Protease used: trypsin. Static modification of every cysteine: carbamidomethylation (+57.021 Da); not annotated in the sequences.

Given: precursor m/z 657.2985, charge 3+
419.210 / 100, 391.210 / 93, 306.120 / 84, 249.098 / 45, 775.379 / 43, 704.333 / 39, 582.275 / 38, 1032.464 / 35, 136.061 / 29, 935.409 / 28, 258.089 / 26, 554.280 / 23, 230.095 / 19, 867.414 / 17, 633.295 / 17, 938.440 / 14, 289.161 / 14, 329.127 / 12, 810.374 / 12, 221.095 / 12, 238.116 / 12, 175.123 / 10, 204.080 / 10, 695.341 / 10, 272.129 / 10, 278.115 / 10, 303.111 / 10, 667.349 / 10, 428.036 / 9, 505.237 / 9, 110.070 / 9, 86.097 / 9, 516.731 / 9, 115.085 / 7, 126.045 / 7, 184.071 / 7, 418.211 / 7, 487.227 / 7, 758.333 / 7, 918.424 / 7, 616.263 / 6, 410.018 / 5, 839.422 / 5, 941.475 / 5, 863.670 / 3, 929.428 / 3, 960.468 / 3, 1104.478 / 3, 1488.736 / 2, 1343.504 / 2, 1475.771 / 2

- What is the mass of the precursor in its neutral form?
  Taking the proton mass 1.00728 off the m/z and then multiplying by 3 gives 1968.874 Da.

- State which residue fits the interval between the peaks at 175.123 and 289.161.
  Gap of 114.038 observed, consistent with residue mass 114.043 for asparagine (N).

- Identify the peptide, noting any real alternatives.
  (-17.03)-QHGLYIDGAPCAAQSENR
Estimated confidence: very strong, 99%

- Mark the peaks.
  175.123 → y1
289.161 → y2
418.211 → y3
505.237 → y4
633.295 → y5
704.333 → y6
775.379 → y7
935.409 → y8
1032.464 → y9
516.731 → y9^2
249.098 → b2
306.120 → b3
419.210 → b4
582.275 → b5
695.341 → b6
810.374 → b7
867.414 → b8
938.440 → b9
272.129 → y2-NH3
487.227 → y4-H2O
616.263 → y5-NH3
758.333 → y7-NH3
221.095 → a2
278.115 → a3
391.210 → a4
554.280 → a5
667.349 → a6
230.095 → PC-CO internal
258.089 → PC internal
303.111 → CAA internal
329.127 → APC internal
86.097 → imm. L/I
110.070 → imm. H